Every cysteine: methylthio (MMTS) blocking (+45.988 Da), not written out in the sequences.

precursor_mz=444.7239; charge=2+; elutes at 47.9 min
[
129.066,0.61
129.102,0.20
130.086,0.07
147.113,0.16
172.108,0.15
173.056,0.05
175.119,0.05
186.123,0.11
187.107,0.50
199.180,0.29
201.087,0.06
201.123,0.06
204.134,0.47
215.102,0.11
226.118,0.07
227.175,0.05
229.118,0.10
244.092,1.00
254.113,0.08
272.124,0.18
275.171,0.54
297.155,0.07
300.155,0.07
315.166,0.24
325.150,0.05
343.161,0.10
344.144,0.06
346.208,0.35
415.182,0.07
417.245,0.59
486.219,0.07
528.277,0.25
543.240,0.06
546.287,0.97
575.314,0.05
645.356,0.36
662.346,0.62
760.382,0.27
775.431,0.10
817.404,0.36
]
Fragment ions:
y1 +K: 147.113
y2 +G: 204.134
y3 +A: 275.171
y4 +A: 346.208
y5 +A: 417.245
y6 +E: 546.287
y7 +V: 645.356
y8 +D: 760.382
y9 +G: 817.404
b2 +AG: 129.066
b3 +D: 244.092
b4 +V: 343.161
b6 +EA: 543.240
y1-H2O: 129.102
y1-NH3: 130.086
y2-H2O: 186.123
y2-NH3: 187.107
y6-H2O: 528.277
b4-H2O: 325.150
a4: 315.166
int(GD): 173.056
int(EA): 201.087
int(VE-CO): 201.123
int(DV): 215.102
int(VE): 229.118
int(GDV): 272.124
int(VEA): 300.155
int(DVE): 344.144
int(DVEA): 415.182
Potential peptides:
#1 AGDVEAAAGK, probability 0.99
Elemental formula: C36H61N11O15; Share of listed intensity explained: 83%; Cleavages seen: 9 of 9; Cleavage: one end was not made by the enzyme; Residues whose order the peaks leave open: none

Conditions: The sample was taken from Marchantia polymorpha. Proteins were digested with trypsin. Fragment spectra were generated by HCD and measured on Orbitrap Exploris 480.